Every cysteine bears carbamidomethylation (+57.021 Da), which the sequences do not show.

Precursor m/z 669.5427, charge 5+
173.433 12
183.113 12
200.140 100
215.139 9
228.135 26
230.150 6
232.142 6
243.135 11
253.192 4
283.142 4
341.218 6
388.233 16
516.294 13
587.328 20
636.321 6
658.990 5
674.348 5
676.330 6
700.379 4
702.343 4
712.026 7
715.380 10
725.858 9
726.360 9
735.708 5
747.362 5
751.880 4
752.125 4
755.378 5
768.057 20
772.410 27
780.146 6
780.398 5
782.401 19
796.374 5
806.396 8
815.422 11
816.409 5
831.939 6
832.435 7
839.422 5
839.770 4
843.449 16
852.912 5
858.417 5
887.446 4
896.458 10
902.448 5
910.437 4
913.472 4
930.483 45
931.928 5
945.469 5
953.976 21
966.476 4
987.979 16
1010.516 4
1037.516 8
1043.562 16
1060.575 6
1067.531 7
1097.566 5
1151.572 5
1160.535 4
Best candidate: not identified

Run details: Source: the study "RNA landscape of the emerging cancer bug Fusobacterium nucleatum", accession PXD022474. The origin of the sample is Fusobacterium nucleatum subsp. nucleatum ATCC 23726. Experimental condition: strain: ATCC 23726. The sample was digested using trypsin. The mass spectrometer used was Orbitrap Fusion, with HCD as the fragmentation method.